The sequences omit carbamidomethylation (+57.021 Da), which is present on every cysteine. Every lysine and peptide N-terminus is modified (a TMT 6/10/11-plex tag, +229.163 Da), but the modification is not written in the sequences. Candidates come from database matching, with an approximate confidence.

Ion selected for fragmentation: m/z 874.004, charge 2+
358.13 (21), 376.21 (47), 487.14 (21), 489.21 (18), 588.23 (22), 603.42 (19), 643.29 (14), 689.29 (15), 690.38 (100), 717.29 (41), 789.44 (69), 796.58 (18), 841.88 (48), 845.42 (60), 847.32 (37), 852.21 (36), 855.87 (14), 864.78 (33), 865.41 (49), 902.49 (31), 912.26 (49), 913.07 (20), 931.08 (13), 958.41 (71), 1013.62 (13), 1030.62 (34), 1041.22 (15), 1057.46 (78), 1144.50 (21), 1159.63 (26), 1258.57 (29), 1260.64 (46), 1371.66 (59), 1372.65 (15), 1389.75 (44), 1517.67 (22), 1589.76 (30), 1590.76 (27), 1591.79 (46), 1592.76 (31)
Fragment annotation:
* 376.21 = y1 +K
* 489.21 = y2 +L
* 603.42 = y3 +N
* 690.38 = y4 +S
* 789.44 = y5 +V
* 902.49 = y6 +L
* 1030.62 = y7 +Q
* 1159.63 = y8 +E
* 1260.64 = y9 +T
* 1389.75 = y10 +E
* 358.13 = b1 +Q
* 487.14 = b2 +E
* 588.23 = b3 +T
* 717.29 = b4 +E
* 845.42 = b5 +Q
* 958.41 = b6 +L
* 1057.46 = b7 +V
* 1144.50 = b8 +S
* 1258.57 = b9 +N
* 1371.66 = b10 +L
* 1013.62 = y7-NH3
* 689.29 = a4
* 865.41 = prec-H2O 2+
Proposed peptide: QETEQLVSNLK, probability 0.99
Formula: C70[13C]8H133N17[15N]2O25 | Intensity explained: 67% | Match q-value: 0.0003 | Protein match: Unconventional myosin-Va (MYO5A, Q9Y4I1) | Species: Homo sapiens | Observed mass: 1745.993 Da | Residues whose order the peaks leave open: none

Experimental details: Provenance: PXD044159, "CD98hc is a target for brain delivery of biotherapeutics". Taxonomy: Homo sapiens. Enzyme: trypsin. Recorded with CID fragmentation (instrument: Orbitrap Fusion). Expect fragment mass errors of up to 0.5 m/z.